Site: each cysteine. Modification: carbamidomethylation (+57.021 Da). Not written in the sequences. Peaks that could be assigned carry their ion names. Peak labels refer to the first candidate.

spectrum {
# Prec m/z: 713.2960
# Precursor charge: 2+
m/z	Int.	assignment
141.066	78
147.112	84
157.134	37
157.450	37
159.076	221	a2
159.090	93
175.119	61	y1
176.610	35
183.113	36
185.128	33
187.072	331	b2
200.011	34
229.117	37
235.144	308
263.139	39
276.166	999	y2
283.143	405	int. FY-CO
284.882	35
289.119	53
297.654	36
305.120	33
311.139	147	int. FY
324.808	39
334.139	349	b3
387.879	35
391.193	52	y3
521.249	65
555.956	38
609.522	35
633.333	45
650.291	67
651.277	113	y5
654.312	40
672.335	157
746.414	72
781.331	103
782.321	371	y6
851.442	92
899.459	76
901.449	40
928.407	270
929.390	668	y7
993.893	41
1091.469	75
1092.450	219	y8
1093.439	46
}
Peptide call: GEFYFMEMN[+0.9840]TR
Probability correct: 99%
Monoisotopic mass: 1424.5741 Da
Mass error: +2.4 ppm
Matched intensity: 63%
Bonds covered: 8 of 10
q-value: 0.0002
Source protein: Methylcrotonoyl-CoA carboxylase subunit alpha, mitochondrial (mccc-1, O45430)
Protein positions: 299-309
Organism: Caenorhabditis elegans
Stretches of unproven order: G1-E2, E7-M8

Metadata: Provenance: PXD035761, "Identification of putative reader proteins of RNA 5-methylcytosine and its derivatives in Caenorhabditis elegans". Sample source (organism): Caenorhabditis elegans. Sample details: material: whole worm lysate, RNA bait pulldown; time: gravid adult; medium: NGM plates with E. coli HB101. Protease used: trypsin. Spectra from Q Exactive. Peaks come from MaxQuant's processed lists, in which most multiply charged fragments are given as 1+.